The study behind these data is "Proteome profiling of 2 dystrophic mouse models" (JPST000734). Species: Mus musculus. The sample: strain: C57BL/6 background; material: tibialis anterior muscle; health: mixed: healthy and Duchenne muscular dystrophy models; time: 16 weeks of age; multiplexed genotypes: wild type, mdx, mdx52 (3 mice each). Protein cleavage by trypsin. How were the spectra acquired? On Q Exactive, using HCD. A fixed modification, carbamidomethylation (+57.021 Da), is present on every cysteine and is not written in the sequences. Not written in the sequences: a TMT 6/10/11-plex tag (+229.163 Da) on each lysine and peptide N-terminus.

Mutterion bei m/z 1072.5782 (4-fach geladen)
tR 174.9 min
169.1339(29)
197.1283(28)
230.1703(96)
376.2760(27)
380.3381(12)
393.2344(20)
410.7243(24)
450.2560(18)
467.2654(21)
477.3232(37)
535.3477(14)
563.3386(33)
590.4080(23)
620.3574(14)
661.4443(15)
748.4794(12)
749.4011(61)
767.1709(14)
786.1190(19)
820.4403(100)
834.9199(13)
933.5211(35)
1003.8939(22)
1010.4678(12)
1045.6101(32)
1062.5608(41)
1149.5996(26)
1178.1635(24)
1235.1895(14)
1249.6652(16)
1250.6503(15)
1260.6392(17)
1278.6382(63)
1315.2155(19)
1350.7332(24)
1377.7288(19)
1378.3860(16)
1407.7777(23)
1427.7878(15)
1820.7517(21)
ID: YGIGEALESEPVIACNPYKRPGPPSTPEASAITK
Assignment confidence: 0.99
PTMs: only the fixed ones
Molecular formula: C183[13C]12H311N44[15N]3O58S
Calculated mass: 4286.2865 Da
Mass error: -0.7 ppm
Share of listed intensity explained: 81%
Backbone bonds with an ion: 21 of 33
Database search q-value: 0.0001
From protein: Titin (Ttn, A2ASS6)
Location: 26671-26704
Protein's organism: Mus musculus
Order not fixed by the main ion series: P11-I13, P17-G22, P23-T26, P27-A29
Fragment assignments:
  169.1339 internal-PV-CO
  197.1283 internal-PV
  230.1703 whole tag
  376.2760 y1
  393.2344 b1
  450.2560 b2
  477.3232 y2
  535.3477 a3
  563.3386 b3
  590.4080 y3
  620.3574 b4
  661.4443 y4
  748.4794 y5
  749.4011 b5
  820.4403 b6
  933.5211 b7
  1003.8939 y24^3+
  1045.6101 y8
  1062.5608 b8
  1149.5996 b9
  1178.1635 y18^2+
  1235.1895 y19^2+
  1250.6503 a10
  1260.6392 b10-H2O
  1278.6382 b10
  1315.2155 y20^2+
  1350.7332 y21^2+
  1427.7878 y12